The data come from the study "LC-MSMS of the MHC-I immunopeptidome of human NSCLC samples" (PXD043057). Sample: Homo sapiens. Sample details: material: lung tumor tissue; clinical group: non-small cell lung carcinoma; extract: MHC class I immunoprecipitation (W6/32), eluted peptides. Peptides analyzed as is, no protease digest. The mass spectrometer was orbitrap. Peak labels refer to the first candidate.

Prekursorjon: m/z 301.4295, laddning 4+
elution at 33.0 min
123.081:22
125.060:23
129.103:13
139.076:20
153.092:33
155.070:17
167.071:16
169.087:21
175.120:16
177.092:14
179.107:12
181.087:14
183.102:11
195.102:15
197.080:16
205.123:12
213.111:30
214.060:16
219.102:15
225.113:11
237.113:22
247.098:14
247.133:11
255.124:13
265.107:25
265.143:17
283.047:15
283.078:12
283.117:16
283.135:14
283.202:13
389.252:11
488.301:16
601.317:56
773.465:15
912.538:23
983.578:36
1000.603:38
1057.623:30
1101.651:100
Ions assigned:
175.120,y1+
389.252,y3+
773.465,y6+
1000.603,y8+
1101.651,y9+
912.538,y7-NH3+
983.578,y8-NH3+
Putative peptide: TTARIRDTLR (firm)
Elemental formula: C49H91N19O16
Theoretical neutral mass: 1201.6891 Da
Backbone bonds with an ion: 5 of 9
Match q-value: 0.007
Taxon: Homo sapiens
Observed mass: 1201.689 Da
Order not fixed by the main ion series: A3-R4, I5-D7, T8-L9